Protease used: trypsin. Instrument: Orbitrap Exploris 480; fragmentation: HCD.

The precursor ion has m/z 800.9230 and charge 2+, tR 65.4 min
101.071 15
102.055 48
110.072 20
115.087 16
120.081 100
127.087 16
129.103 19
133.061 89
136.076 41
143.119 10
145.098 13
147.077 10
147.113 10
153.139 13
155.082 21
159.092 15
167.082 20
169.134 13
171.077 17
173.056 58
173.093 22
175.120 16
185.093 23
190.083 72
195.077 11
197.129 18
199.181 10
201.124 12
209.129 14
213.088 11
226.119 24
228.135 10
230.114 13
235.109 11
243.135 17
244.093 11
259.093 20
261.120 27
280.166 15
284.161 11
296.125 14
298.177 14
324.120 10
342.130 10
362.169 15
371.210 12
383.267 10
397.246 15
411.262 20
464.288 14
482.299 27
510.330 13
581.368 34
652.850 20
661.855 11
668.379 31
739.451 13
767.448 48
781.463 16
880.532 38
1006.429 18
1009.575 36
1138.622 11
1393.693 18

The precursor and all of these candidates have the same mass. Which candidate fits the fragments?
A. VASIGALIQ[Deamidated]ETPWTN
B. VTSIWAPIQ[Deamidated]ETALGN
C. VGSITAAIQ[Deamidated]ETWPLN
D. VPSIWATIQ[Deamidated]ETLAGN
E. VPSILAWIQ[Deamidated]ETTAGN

E; VPSILAWIQ[Deamidated]ETTAGN. The number of matched b and y ions is 1 for A, 3 for B, 1 for C, 6 for D and 13 for E.

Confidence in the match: 0.90
Competing matches: VPSILAWIQETTAGN as its M+1 isotope (0.05)
Matched peaks for the leading candidate:
mz,ion
102.055,imm. E
133.061,y1
159.092,imm. W
169.134,a2
173.056,y2-NH3
190.083,y2
197.129,b2
230.114,internal TAG
244.093,y3-NH3
261.120,y3
280.166,internal PSI-H2O
284.161,b3
298.177,internal PSI
362.169,y4
371.210,internal LAW
397.246,b4
411.262,internal PSIL
482.299,internal PSILA
510.330,b5
581.368,b6
668.379,internal PSILAW
739.451,a7
767.448,b7
880.532,b8
1009.575,b9
1138.622,b10